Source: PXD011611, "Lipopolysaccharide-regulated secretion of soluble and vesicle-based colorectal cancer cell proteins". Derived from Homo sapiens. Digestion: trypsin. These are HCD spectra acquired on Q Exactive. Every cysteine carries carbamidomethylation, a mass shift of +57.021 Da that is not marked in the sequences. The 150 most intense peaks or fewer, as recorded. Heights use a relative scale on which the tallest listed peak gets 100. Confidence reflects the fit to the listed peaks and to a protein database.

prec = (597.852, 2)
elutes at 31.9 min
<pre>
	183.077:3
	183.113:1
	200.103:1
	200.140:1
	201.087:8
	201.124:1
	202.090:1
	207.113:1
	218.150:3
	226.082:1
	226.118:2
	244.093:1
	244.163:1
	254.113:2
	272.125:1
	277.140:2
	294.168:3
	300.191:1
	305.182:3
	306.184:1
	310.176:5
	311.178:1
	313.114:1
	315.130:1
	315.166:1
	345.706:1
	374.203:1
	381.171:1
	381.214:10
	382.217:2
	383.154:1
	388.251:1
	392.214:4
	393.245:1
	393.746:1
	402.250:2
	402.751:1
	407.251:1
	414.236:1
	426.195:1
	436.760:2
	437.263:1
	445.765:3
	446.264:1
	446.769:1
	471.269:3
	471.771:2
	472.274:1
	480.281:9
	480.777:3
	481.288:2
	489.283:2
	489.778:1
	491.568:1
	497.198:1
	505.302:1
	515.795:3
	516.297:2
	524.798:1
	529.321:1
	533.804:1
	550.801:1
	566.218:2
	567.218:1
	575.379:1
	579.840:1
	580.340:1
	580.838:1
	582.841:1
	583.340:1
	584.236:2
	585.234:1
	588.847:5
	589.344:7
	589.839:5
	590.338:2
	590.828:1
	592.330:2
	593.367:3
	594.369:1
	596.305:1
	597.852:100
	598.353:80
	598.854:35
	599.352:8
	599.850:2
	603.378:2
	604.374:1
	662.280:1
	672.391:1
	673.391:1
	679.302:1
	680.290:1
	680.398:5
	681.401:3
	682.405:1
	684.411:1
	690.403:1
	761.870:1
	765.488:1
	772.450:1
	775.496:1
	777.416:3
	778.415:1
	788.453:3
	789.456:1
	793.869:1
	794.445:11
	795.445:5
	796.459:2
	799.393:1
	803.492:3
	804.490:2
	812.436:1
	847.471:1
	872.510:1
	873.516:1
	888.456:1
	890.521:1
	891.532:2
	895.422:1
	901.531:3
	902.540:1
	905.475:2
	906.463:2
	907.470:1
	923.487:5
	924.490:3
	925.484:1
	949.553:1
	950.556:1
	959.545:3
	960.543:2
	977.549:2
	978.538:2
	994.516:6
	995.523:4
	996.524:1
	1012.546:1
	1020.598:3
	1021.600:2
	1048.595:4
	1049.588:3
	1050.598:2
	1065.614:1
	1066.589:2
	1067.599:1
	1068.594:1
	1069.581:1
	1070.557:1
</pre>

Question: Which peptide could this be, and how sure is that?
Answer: HRLPVSLSSAK
How sure: 99%

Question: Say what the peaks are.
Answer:
mz,ion
200.140,y_2-H2O
201.124,y_2-NH3
218.150,y_2
277.140,b_2-NH3
294.168,b_2
300.191,internal VSL
305.182,y_3
306.184,y_3 iso1
345.706,b_6++
374.203,y_4-H2O
392.214,y_4
393.245,b_7-H2O++
402.250,b_7++
402.751,b_7++ iso1
407.251,b_3
436.760,b_8-H2O++
437.263,b_8-H2O++ iso1
445.765,b_8++
446.264,b_8++ iso1
446.769,b_8++ iso2
489.283,b_9++
505.302,y_5
515.795,b_10-H2O++
516.297,b_10-H2O++ iso1
524.798,b_10++
529.321,y_10++
575.379,a_5
588.847,p-H2O++
589.344,p-NH3++
592.330,y_6
597.852,p++
598.353,p++ iso1
598.854,p++ iso2
599.352,p++ iso3
603.378,b_5
672.391,b_6-H2O
690.403,b_6
775.496,a_7
788.453,y_8
789.456,y_8 iso1
803.492,b_7
804.490,b_7 iso1
872.510,b_8-H2O
873.516,b_8-H2O iso1
890.521,b_8
901.531,y_9
902.540,y_9 iso1
949.553,a_9
950.556,a_9 iso1
959.545,b_9-H2O
960.543,b_9-H2O iso1
977.549,b_9
1020.598,a_10
1021.600,a_10 iso1
1048.595,b_10